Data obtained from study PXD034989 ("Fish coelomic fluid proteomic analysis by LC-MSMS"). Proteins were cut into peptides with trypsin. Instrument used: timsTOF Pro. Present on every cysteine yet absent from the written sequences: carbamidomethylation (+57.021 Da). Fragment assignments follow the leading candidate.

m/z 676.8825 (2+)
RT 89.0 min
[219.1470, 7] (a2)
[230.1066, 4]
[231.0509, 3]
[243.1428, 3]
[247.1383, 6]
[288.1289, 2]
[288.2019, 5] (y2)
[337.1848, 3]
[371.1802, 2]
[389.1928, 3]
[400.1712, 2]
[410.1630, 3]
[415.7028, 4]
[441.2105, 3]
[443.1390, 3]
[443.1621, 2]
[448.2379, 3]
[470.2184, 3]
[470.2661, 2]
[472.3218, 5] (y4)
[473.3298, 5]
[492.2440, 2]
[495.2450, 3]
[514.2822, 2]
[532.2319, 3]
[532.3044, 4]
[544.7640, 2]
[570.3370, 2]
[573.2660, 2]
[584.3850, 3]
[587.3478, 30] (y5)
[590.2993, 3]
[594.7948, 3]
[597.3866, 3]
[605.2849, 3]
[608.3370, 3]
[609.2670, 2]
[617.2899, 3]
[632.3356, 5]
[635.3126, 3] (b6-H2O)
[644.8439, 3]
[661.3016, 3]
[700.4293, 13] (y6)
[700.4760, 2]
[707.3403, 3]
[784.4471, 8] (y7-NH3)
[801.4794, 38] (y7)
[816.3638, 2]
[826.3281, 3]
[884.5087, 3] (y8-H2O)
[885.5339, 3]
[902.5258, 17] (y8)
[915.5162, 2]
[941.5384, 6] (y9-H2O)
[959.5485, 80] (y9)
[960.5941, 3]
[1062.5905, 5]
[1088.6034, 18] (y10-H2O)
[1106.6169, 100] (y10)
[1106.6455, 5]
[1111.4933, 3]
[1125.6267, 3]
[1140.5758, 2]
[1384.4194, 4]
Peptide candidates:
1. FVFGTTLDAILR: confident, 99%
Molecular formula: C64H101N15O17 | Mass error: +0.3 ppm | Intensity explained: 69% | Bond coverage: 8 of 11 | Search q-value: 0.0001